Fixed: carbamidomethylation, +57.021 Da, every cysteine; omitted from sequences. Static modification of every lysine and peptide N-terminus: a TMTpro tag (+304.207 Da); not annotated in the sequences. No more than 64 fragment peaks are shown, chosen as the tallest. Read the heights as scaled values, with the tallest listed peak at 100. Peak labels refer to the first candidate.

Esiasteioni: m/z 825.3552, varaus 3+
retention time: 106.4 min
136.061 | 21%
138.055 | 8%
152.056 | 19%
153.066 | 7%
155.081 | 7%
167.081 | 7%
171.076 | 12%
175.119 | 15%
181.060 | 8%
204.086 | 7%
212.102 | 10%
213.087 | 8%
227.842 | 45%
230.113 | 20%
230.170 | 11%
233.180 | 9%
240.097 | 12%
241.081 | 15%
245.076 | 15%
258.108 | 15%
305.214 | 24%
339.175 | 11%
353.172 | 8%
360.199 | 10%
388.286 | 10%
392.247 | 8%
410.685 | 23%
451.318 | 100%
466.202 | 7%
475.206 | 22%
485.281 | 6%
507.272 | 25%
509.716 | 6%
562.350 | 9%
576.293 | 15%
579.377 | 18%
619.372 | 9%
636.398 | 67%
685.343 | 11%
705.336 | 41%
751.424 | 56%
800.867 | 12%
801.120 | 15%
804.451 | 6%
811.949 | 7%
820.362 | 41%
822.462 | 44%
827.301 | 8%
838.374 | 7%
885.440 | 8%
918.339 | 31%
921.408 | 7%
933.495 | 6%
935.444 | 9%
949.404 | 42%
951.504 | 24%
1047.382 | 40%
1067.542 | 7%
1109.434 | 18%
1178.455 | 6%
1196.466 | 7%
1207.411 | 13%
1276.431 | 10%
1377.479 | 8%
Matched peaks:
212.102: int. TQ-H2O
230.113: int. TQ
240.097: int. QE-H2O
245.076: int. ED
258.108: int. QE
305.214: tag ion
392.247: b1
451.318: y1
507.272: b2
562.350: y2-NH3
576.293: b3-H3PO4
579.377: y2
619.372: y3-NH3
636.398: y3
705.336: b4-H3PO4
751.424: y4
804.451: y5-H2O
820.362: b5-H3PO4
822.462: y5
918.339: b5
933.495: y6-H2O
949.404: b6-H3PO4
951.504: y6
1047.382: b6
1109.434: b7-H3PO4
1196.466: b8-H3PO4
1207.411: b7
1276.431: b8-H2O
1377.479: b9-H2O
Proposed sequence: SDS[Phospho]EDECSTQEADGQK
Assignment confidence: near certain, 99%
Chemical formula: C82[13C]14H155N22[15N]4O45PS
Calculated monoisotopic mass: 2473.0449 Da
Error: -0.5 ppm
Bond coverage: 11 of 15
Order taken from the database: S3-D5, S8-Q10

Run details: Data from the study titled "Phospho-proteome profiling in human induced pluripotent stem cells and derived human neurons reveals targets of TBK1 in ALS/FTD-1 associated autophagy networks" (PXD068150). Organism(s): Homo sapiens. The sample: method: TMTpro 18-plex, Orbitrap HCD MS2. Digest: trypsin. Peptides were fragmented with HCD.